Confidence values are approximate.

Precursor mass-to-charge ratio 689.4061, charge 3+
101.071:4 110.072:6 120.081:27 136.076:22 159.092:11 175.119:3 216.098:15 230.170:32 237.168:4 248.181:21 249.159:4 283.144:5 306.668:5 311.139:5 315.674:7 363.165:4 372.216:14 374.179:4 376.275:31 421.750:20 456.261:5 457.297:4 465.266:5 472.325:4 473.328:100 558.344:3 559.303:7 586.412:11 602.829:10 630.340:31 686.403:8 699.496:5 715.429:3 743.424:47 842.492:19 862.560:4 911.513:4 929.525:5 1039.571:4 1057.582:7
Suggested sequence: [TMT6plex]-NNTALVSQFYLLPK[TMT6plex]
Estimated confidence: 99%
Mods: a TMT 6/10/11-plex tag on the N-terminus and a TMT 6/10/11-plex tag on K14
Calculated mass: 2065.1978 Da
Error: -0.6 ppm
Explained intensity: 75%
Bond coverage: 11 of 13
Residues the ladder does not order: N1-T3
Labelled peaks:
101.071 4 imm. Q
110.072 6 ?
120.081 27 imm. F
136.076 22 imm. Y
159.092 11 ?
175.119 3 ?
216.098 15 int. NT
230.170 32 whole tag
237.168 4 y2++
248.181 21 ?
249.159 4 ?
283.144 5 int. FY-CO
306.668 5 ?
311.139 5 int. FY
315.674 7 ?
363.165 4 int. SQF
372.216 14 ?
374.179 4 ?
376.275 31 y1+
421.750 20 ?
456.261 5 ?
457.297 4 ?
465.266 5 ?
472.325 4 ?
473.328 100 y2+
558.344 3 ?
559.303 7 b3+
586.412 11 y3+
602.829 10 ?
630.340 31 b4+
686.403 8 ?
699.496 5 y4+
715.429 3 a5+
743.424 47 b5+
842.492 19 b6+
862.560 4 y5+
911.513 4 b7-H2O+
929.525 5 b7+
1039.571 4 b8-H2O+
1057.582 7 b8+

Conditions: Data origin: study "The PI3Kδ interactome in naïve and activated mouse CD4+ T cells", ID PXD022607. The sample under study is from Mus musculus. Experimental condition: material: CD4+ T cell blasts; extract: streptavidin affinity purification; mixed: p110δ-AviTag vs control pull-down, unstimulated vs TCR-stimulated. Digestion of the proteins employed trypsin. Run on Q Exactive Plus, fragmented with HCD.